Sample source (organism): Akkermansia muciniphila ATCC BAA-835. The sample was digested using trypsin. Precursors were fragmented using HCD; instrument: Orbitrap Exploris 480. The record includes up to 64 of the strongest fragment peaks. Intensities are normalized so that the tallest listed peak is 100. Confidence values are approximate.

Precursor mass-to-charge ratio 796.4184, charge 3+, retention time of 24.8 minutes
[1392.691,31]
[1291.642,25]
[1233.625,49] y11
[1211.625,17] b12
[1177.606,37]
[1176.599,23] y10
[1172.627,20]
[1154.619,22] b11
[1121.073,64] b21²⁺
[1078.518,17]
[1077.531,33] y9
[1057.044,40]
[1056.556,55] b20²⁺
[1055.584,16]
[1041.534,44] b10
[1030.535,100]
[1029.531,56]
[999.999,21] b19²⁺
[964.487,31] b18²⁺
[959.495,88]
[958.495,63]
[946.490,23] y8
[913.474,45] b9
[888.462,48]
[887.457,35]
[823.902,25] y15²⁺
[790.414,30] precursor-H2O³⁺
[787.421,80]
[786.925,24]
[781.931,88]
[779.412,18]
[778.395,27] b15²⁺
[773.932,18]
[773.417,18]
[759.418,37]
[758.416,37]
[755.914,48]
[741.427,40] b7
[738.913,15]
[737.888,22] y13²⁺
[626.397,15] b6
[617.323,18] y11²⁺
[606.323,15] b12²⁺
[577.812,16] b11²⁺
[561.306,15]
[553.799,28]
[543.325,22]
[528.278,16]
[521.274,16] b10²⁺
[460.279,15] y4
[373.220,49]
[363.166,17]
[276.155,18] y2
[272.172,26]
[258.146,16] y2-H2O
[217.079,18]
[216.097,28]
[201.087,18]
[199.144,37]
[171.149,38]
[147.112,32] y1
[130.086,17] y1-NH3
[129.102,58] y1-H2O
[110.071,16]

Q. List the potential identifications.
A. VRVVTAN[Deamidated]GDQLGVMNTRDALEK, 98%